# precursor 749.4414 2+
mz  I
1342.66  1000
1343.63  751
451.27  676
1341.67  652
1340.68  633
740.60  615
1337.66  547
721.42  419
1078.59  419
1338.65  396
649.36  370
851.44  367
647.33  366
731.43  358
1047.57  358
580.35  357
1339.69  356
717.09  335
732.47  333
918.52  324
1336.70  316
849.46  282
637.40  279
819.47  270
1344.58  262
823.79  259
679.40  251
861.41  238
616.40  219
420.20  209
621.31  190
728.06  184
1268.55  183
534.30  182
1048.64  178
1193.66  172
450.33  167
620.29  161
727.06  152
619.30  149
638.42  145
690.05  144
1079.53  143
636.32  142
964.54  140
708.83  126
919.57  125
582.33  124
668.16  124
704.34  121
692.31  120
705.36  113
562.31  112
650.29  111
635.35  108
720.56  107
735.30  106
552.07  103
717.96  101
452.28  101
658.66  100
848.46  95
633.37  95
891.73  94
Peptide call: (+304.21)-DNLTAVEK(+304.21) - 99%
PTMs: a TMTpro tag on the N-terminus and a TMTpro tag on K8
Monoisotopic mass: 1496.8696 Da
Precursor error: -0.9 ppm
Explained intensity: 32%
Bond coverage: 6 of 7
From protein: Microtubule-associated protein 9 (MAP9, Q49MG5)
Residues: 555-562
Order not shown by the fragments: T4-A5
Ion assignments:
- 451.27: y1
- 740.60: prec-H2O²⁺
- 1078.59: y7
- 851.44: y5
- 647.33: b3
- 1047.57: b7
- 580.35: y2
- 918.52: b6
- 819.47: b5
- 679.40: y3
- 420.20: b1
- 534.30: b2
- 1048.64: b7 iso1
- 619.30: a3
- 1079.53: y7 iso1
- 964.54: y6
- 919.57: b6 iso1
- 562.31: y2-H2O
- 452.28: y1 iso1

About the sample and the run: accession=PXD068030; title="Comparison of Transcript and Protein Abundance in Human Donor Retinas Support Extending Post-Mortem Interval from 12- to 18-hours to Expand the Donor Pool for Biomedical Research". Sample species: Homo sapiens. The sample: material: retina (macular punch inferior to fovea); mixed in multiplex: post-mortem interval 12 h and 18 h, 7 donors; fraction: high pH fraction 22% acetonitrile. Proteins were digested with trypsin. Instrument and fragmentation method: Orbitrap Eclipse, CID. Fragment masses are of low resolution, good to about 0.5 m/z.